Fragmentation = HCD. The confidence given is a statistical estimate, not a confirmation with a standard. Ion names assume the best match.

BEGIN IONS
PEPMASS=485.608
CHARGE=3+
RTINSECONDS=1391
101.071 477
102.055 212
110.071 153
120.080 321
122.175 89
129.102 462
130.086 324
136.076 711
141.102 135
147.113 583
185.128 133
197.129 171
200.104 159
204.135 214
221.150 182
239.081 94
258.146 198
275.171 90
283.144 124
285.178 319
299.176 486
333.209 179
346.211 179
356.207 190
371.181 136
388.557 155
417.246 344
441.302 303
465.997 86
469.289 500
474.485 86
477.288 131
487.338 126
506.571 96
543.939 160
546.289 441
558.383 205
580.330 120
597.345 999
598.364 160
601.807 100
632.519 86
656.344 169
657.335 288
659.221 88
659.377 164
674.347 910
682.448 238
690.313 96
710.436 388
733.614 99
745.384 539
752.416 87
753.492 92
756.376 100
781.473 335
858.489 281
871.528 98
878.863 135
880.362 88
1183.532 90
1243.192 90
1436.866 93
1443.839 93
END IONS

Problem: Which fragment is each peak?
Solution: {"y1": 147.113, "y2": 275.171, "y3": 346.211, "y4": 417.246, "y5": 546.289, "y6": 674.347, "y7": 745.384, "b3": 356.207, "b4": 469.289, "b5": 597.345, "b5++": 299.176, "b6": 710.436, "b7": 781.473, "y1-H2O": 129.102, "y1-NH3": 130.086, "y2-NH3": 258.146, "y6-H2O": 656.344, "int(LA)": 185.128, "int(AQ)": 200.104, "Imm-Q": 101.071, "Imm-E": 102.055}

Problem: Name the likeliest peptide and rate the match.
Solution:
1. ARQLQLAQEAAQK	very strong

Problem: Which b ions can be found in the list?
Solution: b3, b4, b5, b6 and b7.

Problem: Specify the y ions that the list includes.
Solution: y1, y2, y3, y4, y5, y6 and y7.

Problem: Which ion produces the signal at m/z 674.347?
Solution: Identity of m/z 674.347: y6 - the last 6 residues (QEAAQK), charge 1+.

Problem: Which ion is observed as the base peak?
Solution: What appears at m/z 597.345 is b5, namely the first 5 residues (ARQLQ), charge 1+.